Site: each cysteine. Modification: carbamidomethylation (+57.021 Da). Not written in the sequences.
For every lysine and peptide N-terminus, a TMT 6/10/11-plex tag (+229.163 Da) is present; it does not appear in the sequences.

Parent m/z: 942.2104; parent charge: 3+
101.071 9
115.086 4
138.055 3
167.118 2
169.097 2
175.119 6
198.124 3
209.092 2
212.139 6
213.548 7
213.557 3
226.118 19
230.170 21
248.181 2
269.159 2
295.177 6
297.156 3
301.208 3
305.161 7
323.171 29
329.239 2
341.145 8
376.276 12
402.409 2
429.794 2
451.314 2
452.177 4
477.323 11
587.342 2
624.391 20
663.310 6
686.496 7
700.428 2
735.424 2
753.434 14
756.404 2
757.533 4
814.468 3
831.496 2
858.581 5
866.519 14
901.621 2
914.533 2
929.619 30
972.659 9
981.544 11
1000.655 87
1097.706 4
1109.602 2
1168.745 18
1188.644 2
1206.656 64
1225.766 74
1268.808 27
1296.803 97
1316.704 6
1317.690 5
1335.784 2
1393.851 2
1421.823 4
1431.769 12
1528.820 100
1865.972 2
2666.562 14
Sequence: VKATAAPAGAPPQPQDLEFTK
Match confidence: high
Runners-up: none
Molecular formula: C120[13C]12H213N28[15N]3O36 | Mass error: -0.3 ppm | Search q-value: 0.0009 | Measured neutral mass: 2823.609 Da
Interpreted peaks:
- 101.071: imm(Q)
- 169.097: int. AP
- 198.124: int. PQ-28
- 226.118: int. PQ
- 230.170: intact tag
- 297.156: int. APAG
- 323.171: int. PPQ
- 329.239: b1
- 341.145: int. PQD
- 376.276: y1
- 429.794: b4^2
- 477.323: y2
- 624.391: y3
- 663.310: int. PPQPQD
- 686.496: b2
- 735.424: y4-18
- 753.434: y4
- 756.404: y11-17^2
- 757.533: b3
- 858.581: b4
- 866.519: y5
- 901.621: a5
- 929.619: b5
- 972.659: a6
- 981.544: y6
- 1000.655: b6
- 1097.706: b7
- 1109.602: y7
- 1168.745: b8
- 1188.644: y8-18
- 1206.656: y8
- 1225.766: b9
- 1268.808: a10
- 1296.803: b10
- 1316.704: y9-18
- 1317.690: y9-17
- 1393.851: b11
- 1431.769: y10
- 1528.820: y11

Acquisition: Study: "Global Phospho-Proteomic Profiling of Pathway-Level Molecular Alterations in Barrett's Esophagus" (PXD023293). The sample was sourced from Homo sapiens. The sample: material: esophageal biopsy; multiplexed: Barrett's esophagus, paired adjacent normal and non-Barrett's control biopsies. Digest: trypsin. Instrument: Q Exactive HF-X. Processing: isotope clusters collapsed and converted to charge 1; other peaks left as measured.